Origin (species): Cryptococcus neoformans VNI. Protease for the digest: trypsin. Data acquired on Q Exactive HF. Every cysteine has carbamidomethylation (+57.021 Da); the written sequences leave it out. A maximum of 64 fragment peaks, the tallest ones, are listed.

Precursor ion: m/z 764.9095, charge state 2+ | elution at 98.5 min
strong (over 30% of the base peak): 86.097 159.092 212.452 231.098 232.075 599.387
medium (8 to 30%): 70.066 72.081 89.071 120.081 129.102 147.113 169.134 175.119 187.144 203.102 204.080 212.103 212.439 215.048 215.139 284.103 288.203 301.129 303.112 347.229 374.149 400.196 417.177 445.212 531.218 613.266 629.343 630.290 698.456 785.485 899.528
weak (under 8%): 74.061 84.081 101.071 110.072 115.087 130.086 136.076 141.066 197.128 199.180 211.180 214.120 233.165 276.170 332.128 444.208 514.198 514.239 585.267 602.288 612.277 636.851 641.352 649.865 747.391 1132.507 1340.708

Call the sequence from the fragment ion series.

The precursor is at m/z 764.9095, its charge is 2+, and its neutral mass is 1527.804 Da.

y series, read from the C-terminus, beginning at water plus a proton (19.018):
y1 175.119: +156.101 = R
y2 288.203: +113.084 = L/I
y ion 599.387: +311.184 = a gap, left open
y ion 698.456: +99.069 = V
y ion 785.485: +87.029 = S
y ion 899.528: +114.043 = N
Delta (MH+ - last y): 629.28 = a gap, left open

Stepping through the b ions from the N-terminus, beginning from a proton (1.007):
b2 231.098: +230.091 = a gap, perhaps E + T, or M + V
b3 417.177: +186.079 = W
b4 531.218: +114.041 = N
b5 630.290: +99.072 = V

The steps fix <230.091>WNVNSV<311.184>LR, where a mass stands for residues that they leave open. Mass does not tell L from I, so L stands for either.

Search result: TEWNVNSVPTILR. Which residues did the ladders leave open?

Gap 230.091 -> TE (230.090)
Gap 311.184 -> PTI (311.185)
Peptide mass: 1527.805 Da (calculated).

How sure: almost certain, 99%
Explained peaks: {"y5": 599.39, "imm L/I": 86.10, "imm W": 159.09, "b2": 231.10, "int. WN": 301.13, "b4": 531.22, "imm V": 72.08, "y1": 175.12, "b5": 630.29, "y8": 899.53, "b3": 417.18, "a2": 203.10, "y7": 785.49, "y2": 288.20, "int. WNV": 400.20, "imm P": 70.07, "y6": 698.46, "int. VP-28": 169.13, "int. TI": 215.14, "int. TI-28": 187.14, "b5-17": 613.27, "y11-17(2+)": 641.35, "a1": 74.06, "int. WNVN": 514.24, "y11(2+)": 649.87, "int. VP": 197.13, "b5-18": 612.28, "int. NV": 214.12, "b4-17": 514.20}